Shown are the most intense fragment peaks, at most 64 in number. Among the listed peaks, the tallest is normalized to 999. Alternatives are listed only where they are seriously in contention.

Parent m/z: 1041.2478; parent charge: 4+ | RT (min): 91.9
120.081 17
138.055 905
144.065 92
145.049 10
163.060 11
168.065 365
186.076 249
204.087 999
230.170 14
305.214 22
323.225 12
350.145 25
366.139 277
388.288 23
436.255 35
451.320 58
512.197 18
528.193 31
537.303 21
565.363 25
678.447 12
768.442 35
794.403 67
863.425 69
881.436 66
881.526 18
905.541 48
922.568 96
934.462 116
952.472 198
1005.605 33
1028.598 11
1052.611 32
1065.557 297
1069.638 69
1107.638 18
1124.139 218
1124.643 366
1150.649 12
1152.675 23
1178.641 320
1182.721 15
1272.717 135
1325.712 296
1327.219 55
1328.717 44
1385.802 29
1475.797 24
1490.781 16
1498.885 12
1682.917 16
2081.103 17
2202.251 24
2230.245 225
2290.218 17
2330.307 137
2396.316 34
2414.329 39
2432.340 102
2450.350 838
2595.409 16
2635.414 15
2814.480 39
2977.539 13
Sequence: [+304.2071]-MTQESALIFPFLNK[+304.2071], glycosylated (about 1915 Da of glycan, composition uncertain) [90%]
Fragment ions: 120.08 immonium F, 138.06 HexNAc fragment oxonium, 144.07 HexNAc fragment oxonium, 168.07 HexNAc-2H2O oxonium, 186.08 HexNAc-H2O oxonium, 204.09 HexNAc oxonium, 305.21 tag ion, 366.14 HexHexNAc oxonium, 436.26 b1, 451.32 y1, 512.20 HexHexNAcFuc oxonium, 528.19 Hex2HexNAc oxonium, 537.30 b2, 565.36 y2, 678.45 y3, 794.40 b4, 863.43 b5-H2O, 881.44 b5, 905.54 y5-NH3, 922.57 y5, 934.46 b6-H2O, 952.47 b6, 1052.61 y6-NH3, 1065.56 b7, 1069.64 y6, 1124.14 Y0^2, 1124.64 Y0^2 13C, 1150.65 a8, 1178.64 b8, 1182.72 y7, 1325.71 b9, 1327.22 Y2^2, 1682.92 b12, 2450.35 Y1, 2977.54 Y4

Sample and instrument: The origin of the sample is Rattus norvegicus. The sample: material: hippocampus; time: aged (70 weeks old at start); tmt mix: ethanol gavage and water gavage rats; fraction: 15. Protease for the digest: trypsin. Instrument: Q Exactive HF.